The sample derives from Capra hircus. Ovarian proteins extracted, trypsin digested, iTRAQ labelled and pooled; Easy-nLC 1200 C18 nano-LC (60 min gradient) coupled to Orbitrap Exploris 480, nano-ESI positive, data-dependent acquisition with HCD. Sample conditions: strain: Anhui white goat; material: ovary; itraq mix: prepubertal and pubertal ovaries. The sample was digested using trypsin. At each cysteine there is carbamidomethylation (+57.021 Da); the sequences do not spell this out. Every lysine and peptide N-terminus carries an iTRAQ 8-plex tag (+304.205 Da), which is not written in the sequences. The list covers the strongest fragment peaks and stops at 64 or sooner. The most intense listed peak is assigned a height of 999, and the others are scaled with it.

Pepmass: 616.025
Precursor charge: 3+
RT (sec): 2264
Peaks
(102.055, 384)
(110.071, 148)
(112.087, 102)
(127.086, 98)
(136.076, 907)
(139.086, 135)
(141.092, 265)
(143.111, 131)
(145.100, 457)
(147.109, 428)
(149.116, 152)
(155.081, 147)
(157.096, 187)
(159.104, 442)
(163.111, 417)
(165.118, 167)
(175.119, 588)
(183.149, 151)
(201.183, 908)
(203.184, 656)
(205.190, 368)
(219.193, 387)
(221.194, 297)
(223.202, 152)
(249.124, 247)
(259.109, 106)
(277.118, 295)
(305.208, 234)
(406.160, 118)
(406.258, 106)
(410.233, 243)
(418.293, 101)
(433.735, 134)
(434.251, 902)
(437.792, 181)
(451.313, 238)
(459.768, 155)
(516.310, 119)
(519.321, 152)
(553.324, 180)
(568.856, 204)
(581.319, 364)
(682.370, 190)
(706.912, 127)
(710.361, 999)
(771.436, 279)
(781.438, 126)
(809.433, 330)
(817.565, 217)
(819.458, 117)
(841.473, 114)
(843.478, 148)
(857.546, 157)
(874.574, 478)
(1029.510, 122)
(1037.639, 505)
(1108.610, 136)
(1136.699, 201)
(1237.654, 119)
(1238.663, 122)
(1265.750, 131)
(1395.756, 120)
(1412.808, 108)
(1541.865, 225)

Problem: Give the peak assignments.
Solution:
| m/z | ion |
|---|---|
| 710.361 | b3 |
| 136.076 | Y immonium |
| 434.251 | b1 |
| 175.119 | y1 |
| 1037.639 | y6 |
| 874.574 | y5 |
| 102.055 | E immonium |
| 581.319 | b2 |
| 809.433 | b4 |
| 277.118 | int. FE |
| 249.124 | int. FE-CO |
| 817.565 | y4 |
| 568.856 | y7²⁺ |
| 1136.699 | y7 |
| 682.370 | a3 |
| 437.792 | y5²⁺ |
| 553.324 | a2 |
| 857.546 | y5-NH3 |
| 519.321 | y6²⁺ |
| 155.081 | int. GP |
| 1265.750 | y8 |
| 706.912 | y9²⁺ |
| 781.438 | a4 |
| 1029.510 | b6 |
| 1412.808 | y9 |
| 259.109 | int. FE-H2O |
| 406.258 | a1 |
| 112.087 | R-NH3 immonium |
| 127.086 | int. GP-CO |

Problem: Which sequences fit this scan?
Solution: EFEVYGPIKR
Estimated probability: 0.99
Other contenders: none close

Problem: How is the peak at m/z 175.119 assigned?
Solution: That peak, m/z 175.119, is y1: the last residue (R), charge 1+.

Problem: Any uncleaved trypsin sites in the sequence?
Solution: 1 skipped, after K9.

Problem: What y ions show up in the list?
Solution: y1, y4, y5, y6, y7, y8 and y9.